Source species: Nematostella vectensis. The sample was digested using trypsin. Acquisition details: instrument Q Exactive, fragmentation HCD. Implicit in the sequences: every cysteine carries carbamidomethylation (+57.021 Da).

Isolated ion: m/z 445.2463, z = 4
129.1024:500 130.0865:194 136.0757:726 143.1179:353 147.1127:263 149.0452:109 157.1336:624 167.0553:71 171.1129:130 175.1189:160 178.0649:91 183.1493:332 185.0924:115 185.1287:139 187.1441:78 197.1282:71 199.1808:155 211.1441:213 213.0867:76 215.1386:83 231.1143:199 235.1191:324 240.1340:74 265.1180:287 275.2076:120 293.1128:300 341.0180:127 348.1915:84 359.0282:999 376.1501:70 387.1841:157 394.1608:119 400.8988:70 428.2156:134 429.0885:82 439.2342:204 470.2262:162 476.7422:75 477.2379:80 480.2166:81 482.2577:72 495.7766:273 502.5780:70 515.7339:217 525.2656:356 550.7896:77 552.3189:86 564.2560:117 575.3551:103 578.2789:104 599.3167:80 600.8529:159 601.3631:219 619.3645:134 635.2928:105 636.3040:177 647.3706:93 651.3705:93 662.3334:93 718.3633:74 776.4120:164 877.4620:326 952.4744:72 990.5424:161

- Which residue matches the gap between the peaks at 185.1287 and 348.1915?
  Observed difference: 163.0628. Matching residue: tyrosine (Y). Residue mass: 163.0633.

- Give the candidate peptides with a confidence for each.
  1) AIYETPIITEDKEKK - 99%

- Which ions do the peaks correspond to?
  129.10 → y1-18
130.09 → y1-17
136.08 → imm Y
147.11 → y1
157.13 → a2
185.13 → b2
275.21 → y2
348.19 → b3
376.15 → internal YET-18
394.16 → internal YET
400.90 → y10(3+)
439.23 → y7(2+)
477.24 → b4
495.78 → y8(2+)
552.32 → y9(2+)
578.28 → b5
647.37 → y5
651.37 → y11(2+)
776.41 → y6
877.46 → y7
990.54 → y8

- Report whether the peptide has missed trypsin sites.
  2: after K12 and K14.

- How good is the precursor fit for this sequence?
  Compared with the calculated m/z (445.2450), the error amounts to +2.9 ppm.

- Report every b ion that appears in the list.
  b2, b3, b4 and b5.

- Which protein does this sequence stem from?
  PCI domain-containing protein (NEMVEDRAFT_v1g113443, A7SCN9), residues 242 to 256 (not unique: other genes encoding it, 1).